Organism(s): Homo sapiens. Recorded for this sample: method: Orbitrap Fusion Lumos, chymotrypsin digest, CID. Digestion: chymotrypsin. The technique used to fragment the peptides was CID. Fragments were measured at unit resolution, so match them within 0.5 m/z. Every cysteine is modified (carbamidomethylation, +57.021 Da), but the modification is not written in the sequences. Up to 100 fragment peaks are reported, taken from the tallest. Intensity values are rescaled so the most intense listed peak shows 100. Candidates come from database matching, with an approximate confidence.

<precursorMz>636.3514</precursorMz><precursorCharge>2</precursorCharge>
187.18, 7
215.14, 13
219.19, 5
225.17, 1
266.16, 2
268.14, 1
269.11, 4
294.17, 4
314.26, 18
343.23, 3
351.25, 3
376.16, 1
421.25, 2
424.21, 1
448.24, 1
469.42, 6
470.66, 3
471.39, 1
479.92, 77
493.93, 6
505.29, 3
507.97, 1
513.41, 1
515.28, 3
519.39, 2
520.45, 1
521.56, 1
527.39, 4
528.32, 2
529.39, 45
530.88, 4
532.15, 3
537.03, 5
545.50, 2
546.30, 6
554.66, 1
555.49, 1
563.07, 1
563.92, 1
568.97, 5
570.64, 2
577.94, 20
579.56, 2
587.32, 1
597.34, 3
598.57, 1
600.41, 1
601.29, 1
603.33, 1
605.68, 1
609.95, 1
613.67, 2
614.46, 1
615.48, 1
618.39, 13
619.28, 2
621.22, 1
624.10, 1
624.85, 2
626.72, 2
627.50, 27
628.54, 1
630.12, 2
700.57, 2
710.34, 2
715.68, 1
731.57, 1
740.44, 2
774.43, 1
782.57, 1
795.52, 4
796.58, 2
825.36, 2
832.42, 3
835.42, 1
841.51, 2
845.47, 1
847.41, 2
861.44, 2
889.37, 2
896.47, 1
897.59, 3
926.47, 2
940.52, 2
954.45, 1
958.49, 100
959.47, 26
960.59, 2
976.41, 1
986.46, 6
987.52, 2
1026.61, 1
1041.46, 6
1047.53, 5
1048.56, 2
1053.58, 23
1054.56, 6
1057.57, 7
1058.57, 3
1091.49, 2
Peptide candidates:
1. TLVPSGRADGVTV (prob. 0.99)
PTMs: none
Share of listed intensity explained: 66%
Bond coverage: 6 of 12
Organism: Homo sapiens
Measured neutral mass: 1270.688 Da
Order not shown by the fragments: T1-L2, S5-D9, G10-V11
Peak assignments:
187.18: a2
215.14: b2
219.19: y2
314.26: b3
479.92: y10++
529.39: y11++
577.94: b12++
627.50: p-H2O++
861.44: y9
897.59: b9
926.47: a10
958.49: y10
959.47: y10 13C
1053.58: b11
1054.56: b11 13C
1057.57: y11
1058.57: y11 13C